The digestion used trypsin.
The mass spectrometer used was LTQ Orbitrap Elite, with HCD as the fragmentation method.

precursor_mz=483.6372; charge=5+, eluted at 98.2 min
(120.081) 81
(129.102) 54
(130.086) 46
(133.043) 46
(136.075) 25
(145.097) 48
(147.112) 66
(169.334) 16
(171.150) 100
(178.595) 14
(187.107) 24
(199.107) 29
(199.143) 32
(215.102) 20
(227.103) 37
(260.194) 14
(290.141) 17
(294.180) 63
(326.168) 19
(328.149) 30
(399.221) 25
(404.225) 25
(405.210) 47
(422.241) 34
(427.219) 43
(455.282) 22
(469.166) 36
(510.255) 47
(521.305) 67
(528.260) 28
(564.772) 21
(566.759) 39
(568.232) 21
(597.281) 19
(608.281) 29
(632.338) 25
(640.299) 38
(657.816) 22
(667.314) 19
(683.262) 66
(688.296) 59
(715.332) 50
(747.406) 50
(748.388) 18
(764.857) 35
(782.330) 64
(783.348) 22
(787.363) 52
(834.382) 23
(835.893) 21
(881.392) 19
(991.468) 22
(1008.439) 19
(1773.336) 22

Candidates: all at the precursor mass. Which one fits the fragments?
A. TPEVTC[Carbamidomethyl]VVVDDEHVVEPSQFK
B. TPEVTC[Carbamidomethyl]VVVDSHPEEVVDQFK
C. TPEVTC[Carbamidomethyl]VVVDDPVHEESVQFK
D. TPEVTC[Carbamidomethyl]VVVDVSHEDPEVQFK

The answer is TPEVTC[Carbamidomethyl]VVVDVSHEDPEVQFK, option D.

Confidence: good, 95%
Next best: PTEVTC[Carbamidomethyl]VVVDVSHEDPEVQFK, speculative, 5%
Annotation, taking the likeliest candidate: 147.112 is y(1), 294.180 is y(2), 422.241 is y(3), 521.305 is y(4), 747.406 is y(6), 991.468 is y(8), 564.772 is y(9)++, 608.281 is y(10)++, 657.816 is y(11)++, 715.332 is y(12)++, 764.857 is y(13)++, 510.255 is y(13)+++, 199.107 is b(2), 328.149 is b(3), 427.219 is b(4), 528.260 is b(5), 688.296 is b(6), 787.363 is b(7), 834.382 is b(15)++, 129.102 is y(1)-H2O, 130.086 is y(1)-NH3, 404.225 is y(3)-H2O, 405.210 is y(3)-NH3, 632.338 is y(5)-H2O, 399.221 is a(4), 171.150 is internal-VV-CO, 187.107 is internal-VS, 199.143 is internal-VV, 215.102 is internal-VD, 227.103 is internal-PE, 326.168 is internal-PEV, 469.166 is internal-SHED, 120.081 is immonium F, 133.043 is immonium C(cam)